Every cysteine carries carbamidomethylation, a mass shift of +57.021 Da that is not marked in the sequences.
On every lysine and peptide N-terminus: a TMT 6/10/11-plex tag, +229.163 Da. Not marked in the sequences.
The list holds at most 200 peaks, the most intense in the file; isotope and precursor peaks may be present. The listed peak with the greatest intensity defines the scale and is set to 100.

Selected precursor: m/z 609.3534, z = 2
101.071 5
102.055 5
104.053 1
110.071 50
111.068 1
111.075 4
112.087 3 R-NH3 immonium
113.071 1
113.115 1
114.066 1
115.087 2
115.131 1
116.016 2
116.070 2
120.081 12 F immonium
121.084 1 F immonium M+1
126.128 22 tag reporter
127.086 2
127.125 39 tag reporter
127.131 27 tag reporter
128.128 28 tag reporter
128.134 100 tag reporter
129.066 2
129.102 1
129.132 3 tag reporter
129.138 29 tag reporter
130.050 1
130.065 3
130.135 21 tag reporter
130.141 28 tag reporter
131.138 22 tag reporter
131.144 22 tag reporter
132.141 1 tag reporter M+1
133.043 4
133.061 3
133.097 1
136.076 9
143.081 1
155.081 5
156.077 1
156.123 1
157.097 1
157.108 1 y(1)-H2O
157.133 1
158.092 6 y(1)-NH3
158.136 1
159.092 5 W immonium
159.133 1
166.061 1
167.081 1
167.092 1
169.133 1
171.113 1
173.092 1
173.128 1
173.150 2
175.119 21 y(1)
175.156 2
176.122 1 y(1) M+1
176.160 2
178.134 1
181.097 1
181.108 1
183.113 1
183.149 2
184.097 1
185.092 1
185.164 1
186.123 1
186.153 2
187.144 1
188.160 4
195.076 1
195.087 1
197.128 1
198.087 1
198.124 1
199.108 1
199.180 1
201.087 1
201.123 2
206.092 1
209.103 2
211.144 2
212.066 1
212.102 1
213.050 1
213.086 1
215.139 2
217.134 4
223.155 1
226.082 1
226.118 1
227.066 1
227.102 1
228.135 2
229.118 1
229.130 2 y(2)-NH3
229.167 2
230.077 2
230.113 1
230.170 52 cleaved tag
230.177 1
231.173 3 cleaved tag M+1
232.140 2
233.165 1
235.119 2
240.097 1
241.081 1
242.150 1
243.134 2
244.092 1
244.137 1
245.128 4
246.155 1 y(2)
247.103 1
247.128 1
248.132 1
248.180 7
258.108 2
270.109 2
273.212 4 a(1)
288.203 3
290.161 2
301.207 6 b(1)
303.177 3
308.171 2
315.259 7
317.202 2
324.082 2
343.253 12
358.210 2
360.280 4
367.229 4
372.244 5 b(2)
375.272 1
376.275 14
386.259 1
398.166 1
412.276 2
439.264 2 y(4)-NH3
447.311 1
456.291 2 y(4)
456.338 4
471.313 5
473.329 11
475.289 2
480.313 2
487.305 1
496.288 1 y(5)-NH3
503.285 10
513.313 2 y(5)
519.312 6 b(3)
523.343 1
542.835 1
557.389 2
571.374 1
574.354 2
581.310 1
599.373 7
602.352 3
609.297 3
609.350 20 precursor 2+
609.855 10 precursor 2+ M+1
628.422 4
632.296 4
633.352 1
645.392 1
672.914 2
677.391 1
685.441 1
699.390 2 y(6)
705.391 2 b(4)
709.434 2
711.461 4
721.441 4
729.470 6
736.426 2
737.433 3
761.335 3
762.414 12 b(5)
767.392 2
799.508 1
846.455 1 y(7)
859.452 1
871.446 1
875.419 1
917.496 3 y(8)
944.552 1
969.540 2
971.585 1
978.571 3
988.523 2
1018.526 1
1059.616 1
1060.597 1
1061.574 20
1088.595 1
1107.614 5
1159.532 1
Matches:
- AAFWGPLAR (prob. 99%)
Modifications: only the fixed ones; Formula: C56[13C]4H89N14[15N]O12; Theoretical neutral mass: 1216.6920 Da; Precursor mass error: +0.2 ppm; Bond coverage: 7 of 8; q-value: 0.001; Organism: Homo sapiens; Measured neutral mass: 1216.692 Da

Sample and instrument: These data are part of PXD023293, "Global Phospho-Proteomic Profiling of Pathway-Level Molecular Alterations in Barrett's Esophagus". The specimen is from Homo sapiens. Cleavage enzyme: trypsin. Acquisition instrument: Q Exactive HF-X. Where isotope peaks gave a fragment's charge, it was converted to its singly charged m/z.